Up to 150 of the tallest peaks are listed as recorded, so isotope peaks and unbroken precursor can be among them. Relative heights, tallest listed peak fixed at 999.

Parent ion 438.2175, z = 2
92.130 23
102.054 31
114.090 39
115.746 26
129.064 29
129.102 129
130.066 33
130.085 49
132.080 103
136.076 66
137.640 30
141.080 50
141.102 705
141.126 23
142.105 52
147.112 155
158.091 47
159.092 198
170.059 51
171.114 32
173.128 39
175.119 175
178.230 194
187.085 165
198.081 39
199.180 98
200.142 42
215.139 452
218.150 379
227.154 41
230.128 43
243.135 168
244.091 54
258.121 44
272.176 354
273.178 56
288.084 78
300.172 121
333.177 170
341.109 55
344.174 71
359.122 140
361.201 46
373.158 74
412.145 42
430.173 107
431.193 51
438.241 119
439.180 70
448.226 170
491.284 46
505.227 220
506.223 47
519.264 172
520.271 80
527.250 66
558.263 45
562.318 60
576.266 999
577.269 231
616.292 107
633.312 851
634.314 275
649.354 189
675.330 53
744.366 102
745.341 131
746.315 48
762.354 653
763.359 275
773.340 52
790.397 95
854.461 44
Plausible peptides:
1. LWAGDDAK [99%]
Elemental formula: C39H58N10O13
Precursor error: +2.2 ppm
Share of listed intensity explained: 43%
Bonds covered: 6 of 7
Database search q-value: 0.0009
Protein match: Uncharacterized protein (I4F81_005438, A0ACC3BYT9)
Precursor neutral mass: 874.420 Da
Order not fixed by the main ion series: G4-D5
Fragment ions: 576.266 is y6 | 762.354 is y7 | 218.150 is y2 | 272.176 is a2 | 763.359 is y7 M+1 | 577.269 is y6 M+1 | 505.227 is y5 | 159.092 is immonium W | 333.177 is y3 | 147.112 is y1 | 359.122 is int(AGDD) | 129.102 is y1-H2O | 300.172 is b2 | 430.173 is int(WAGD) | 288.084 is int(GDD) | 373.158 is y7-NH3²⁺ | 273.178 is a2 M+1 | 244.091 is int(AGD) | 130.085 is y1-NH3

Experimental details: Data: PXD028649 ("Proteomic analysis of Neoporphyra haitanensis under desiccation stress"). Sampled organism(s): Pyropia haitanensis. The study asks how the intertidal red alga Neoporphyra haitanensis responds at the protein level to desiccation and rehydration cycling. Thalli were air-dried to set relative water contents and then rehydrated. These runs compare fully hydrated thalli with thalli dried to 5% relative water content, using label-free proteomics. Sample details: material: thalli; treatment: hydrated (control). The proteins had been digested by trypsin. Instrument: Orbitrap Fusion Lumos (fragmentation by HCD).